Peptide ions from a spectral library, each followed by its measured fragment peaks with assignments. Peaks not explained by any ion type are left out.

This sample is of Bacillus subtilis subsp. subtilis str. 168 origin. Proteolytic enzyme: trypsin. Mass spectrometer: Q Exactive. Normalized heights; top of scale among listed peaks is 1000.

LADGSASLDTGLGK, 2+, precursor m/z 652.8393
(129.1024 279) y1-18
(130.0861 109) y1-17
(147.1121 215) y1
(157.1338 1000) a2
(159.0776 152) internal-SA
(185.1283 577) b2
(204.1339 366) y2
(300.1568 174) b3
(374.2393 248) y4
(475.2880 459) y5
(590.3099 221) y6
(703.3940 145) y7
(790.4382 571) y8
(861.4622 438) y9
(1005.5182 222) y11
(1120.5435 435) y12
(1191.5679 230) y13
Certainty: high, 99%